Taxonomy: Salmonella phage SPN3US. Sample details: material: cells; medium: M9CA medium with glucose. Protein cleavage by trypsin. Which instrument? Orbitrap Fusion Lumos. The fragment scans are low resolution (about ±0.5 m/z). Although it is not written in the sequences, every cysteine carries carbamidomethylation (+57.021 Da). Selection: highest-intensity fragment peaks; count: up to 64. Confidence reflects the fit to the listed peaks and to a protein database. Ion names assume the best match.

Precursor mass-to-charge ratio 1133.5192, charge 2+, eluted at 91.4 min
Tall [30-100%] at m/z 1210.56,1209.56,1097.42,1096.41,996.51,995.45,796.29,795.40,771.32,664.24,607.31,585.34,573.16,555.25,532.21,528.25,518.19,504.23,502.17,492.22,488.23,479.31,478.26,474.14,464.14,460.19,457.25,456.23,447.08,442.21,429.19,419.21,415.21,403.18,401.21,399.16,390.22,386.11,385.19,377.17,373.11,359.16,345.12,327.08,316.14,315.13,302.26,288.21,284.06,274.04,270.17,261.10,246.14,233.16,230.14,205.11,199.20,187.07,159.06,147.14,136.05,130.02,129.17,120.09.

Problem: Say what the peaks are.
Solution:
147.14  y1 +K
246.14  y2 +V
377.17  y3 +M
478.26  y4 +T
607.31  y5 +E
664.24  y6 +G
795.40  y7 +M
995.45  y9 +SI
1096.41  y10 +T
1209.56  y11 +L
159.06  b2 +AS
288.21  b3 +E
345.12  b4 +G
492.22  b5 +F
359.16  y3-H2O
327.08  b4-H2O
474.14  b5-H2O
120.09  immonium F
136.05  immonium Y
479.31  y4 M+1
796.29  y7 M+1
996.51  y9 M+1

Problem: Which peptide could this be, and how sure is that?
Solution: ASEGFGEDTYLTSIMGETMVK (very high, 99%)

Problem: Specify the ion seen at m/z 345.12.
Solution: The signal at m/z 345.12 corresponds to b4, namely the first 4 residues (ASEG), charge 1+.

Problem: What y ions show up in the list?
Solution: y1, y2, y3, y4, y5, y6, y7, y9, y10 and y11.

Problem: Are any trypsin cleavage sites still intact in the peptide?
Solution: The peptide contains none.